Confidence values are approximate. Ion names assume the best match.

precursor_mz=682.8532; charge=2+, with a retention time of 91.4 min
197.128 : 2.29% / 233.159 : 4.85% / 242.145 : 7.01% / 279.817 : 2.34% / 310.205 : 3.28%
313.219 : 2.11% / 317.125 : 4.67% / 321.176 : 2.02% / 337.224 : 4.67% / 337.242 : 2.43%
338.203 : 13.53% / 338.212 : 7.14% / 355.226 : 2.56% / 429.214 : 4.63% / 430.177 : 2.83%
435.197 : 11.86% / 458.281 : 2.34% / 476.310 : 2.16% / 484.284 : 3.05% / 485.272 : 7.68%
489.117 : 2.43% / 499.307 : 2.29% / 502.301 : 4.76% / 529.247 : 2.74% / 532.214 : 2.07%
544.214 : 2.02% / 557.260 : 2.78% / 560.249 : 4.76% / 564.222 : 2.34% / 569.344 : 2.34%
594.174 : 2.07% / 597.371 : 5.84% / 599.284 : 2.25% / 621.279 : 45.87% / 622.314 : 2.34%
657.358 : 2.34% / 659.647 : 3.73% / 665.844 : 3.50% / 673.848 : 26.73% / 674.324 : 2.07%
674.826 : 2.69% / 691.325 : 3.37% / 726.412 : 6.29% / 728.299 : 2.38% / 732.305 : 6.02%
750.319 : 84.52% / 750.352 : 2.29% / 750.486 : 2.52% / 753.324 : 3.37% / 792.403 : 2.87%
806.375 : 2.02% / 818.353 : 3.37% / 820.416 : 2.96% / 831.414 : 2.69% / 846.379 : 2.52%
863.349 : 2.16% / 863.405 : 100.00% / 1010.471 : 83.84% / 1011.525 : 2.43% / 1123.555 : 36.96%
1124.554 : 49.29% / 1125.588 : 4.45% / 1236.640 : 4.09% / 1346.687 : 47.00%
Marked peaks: 435.20 is y3; 621.28 is y4; 750.32 is y5; 863.41 is y6; 1010.47 is y7; 1123.56 is y8; 1236.64 is y9; 502.30 is b4; 732.31 is y5-18; 846.38 is y6-17; 337.22 is b3-18; 338.20 is b3-17; 485.27 is b4-17; 597.37 is b5-18; 726.41 is b6-18; 673.85 is prec-18^2; 429.21 is LEW internal; 560.25 is LEWM internal; 1124.55 is y8 isotope
ID: QILFLEWMER
Confidence: 0.99
Molecular formula: C64H97N15O16S
Error: -2.9 ppm
Intensity explained: 74%
Backbone bonds with an ion: 7 of 9
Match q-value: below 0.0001
Stretches of unproven order: M8-R10

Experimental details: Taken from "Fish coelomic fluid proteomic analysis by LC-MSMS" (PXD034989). Protease for the digest: trypsin. Instrument: timsTOF Pro.